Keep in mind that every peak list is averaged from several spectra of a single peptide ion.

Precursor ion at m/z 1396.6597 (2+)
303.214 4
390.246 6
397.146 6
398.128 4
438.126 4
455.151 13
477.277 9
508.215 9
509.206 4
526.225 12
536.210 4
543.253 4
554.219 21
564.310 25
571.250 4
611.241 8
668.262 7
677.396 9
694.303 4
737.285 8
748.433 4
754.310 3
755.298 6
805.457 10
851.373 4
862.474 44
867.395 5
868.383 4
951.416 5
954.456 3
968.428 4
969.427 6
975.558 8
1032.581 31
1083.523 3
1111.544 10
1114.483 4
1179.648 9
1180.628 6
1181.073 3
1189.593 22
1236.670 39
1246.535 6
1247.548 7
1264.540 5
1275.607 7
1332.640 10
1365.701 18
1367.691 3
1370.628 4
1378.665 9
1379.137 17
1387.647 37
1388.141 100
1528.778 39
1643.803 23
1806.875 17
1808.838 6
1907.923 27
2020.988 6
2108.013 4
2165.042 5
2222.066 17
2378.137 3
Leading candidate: QNGDGVGGSITYDYEGFGIGGAISSSKR (confidence 99%)
Formula: C119H182N34O44 | Explained intensity: 86% | Bonds covered: 24 of 27 | Order taken from the database: G3-D4, G5-V6, K27-R28
Annotated peaks: y_2 (303.21), y_3 (390.25), y_4 (477.28), y_5 (564.31), y_6 (677.40), y_7 (748.43), y_8 (805.46), y_9 (862.47), y_10 (975.56), y_11 (1032.58), y_12 (1179.65), y_13 (1236.67), y_14 (1365.70), y_15 (1528.78), y_16 (1643.80), y_17 (1806.88), y_18 (1907.92), y_18 2+ (954.46), y_19 (2020.99), y_20 (2108.01), y_21 (2165.04), y_22 (2222.07), y_22 2+ (1111.54), y_24 (2378.14), y_24 2+ (1189.59), y_26 2+ (1275.61), y_27 2+ (1332.64), b_6 (571.25), b_13 (1264.54), y_24-NH3 2+ (1181.07), b_4-H2O (397.15), b_4-NH3 (398.13), b_5-NH3 (455.15), b_6-NH3 (554.22), b_7-NH3 (611.24), b_8-NH3 (668.26), b_9-H2O (754.31), b_9-NH3 (755.30), b_10-H2O (867.40), b_10-NH3 (868.38), b_11-H2O (968.43), b_11-NH3 (969.43), b_13-H2O (1246.54), a_6 (543.25), precursor-H2O 2+ (1387.65), precursor-NH3 2+ (1388.14), b_13-H2O isotope (1247.55)

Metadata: Organism of origin: Escherichia coli. Fragmentation method: HCD.